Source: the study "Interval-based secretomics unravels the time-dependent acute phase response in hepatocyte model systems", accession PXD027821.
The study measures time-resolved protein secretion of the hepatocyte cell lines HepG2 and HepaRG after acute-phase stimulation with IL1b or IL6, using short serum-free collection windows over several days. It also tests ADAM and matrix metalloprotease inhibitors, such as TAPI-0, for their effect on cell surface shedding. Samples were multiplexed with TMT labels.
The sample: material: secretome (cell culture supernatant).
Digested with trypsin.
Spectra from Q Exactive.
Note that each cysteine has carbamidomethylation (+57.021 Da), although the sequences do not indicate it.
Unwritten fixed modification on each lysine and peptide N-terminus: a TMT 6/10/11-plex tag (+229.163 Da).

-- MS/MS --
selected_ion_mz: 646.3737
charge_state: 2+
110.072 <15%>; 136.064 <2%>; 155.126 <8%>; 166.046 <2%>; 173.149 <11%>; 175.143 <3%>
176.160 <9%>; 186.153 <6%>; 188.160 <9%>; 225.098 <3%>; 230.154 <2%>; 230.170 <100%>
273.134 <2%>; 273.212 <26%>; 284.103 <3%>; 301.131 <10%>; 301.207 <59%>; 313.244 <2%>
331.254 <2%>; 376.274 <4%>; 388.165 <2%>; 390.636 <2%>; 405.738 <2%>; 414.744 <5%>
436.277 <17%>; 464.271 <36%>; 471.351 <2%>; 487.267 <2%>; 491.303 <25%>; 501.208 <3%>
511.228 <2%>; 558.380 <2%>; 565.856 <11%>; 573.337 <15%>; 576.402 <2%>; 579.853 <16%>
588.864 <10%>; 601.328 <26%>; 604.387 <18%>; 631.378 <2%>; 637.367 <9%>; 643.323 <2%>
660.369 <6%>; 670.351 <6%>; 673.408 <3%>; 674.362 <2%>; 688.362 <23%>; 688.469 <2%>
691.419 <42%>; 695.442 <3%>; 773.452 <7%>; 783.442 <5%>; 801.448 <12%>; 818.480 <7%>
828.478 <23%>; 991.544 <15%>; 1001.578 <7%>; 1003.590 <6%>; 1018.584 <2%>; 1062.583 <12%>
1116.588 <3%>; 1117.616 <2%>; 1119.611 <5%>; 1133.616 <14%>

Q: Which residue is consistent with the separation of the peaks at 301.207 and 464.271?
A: gap=163.064; residue=tyrosine (Y); residue mass=163.063

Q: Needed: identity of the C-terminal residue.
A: Aspartate, D.

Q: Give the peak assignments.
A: 230.17: intact tag, 301.21: b1, 691.42: y4, 464.27: b2, 273.21: a1, 601.33: b3, 491.30: y2, 828.48: y5, 688.36: b4, 604.39: y3, 436.28: a2, 579.85: b6^2, 991.54: y6, 573.34: a3, 110.07: immonium H, 801.45: b5, 301.13: internal-YH, 637.37: prec-18^2, 773.45: a5, 670.35: b4-18, 660.37: a4, 783.44: b5-18, 414.74: y5^2, 225.10: internal-HS, 695.44: internal-HSLK, 673.41: y4-18, 273.13: internal-YH-28, 558.38: internal-SLK, 471.35: internal-LK, 405.74: y5-18^2, 388.17: internal-YHS, 487.27: y6-18^2

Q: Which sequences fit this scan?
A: AYHSLKD
How sure: confident, 99%

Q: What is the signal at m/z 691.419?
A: m/z: 691.419 | Ion: y4 | Description: the last 4 residues (SLKD), charge 1+

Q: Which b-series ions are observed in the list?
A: b1, b2, b3, b4, b5 and b6.

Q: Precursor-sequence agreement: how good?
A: The m/z should be 646.3742 in theory, so the error is -0.7 ppm.

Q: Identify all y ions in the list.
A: y2, y3, y4, y5 and y6.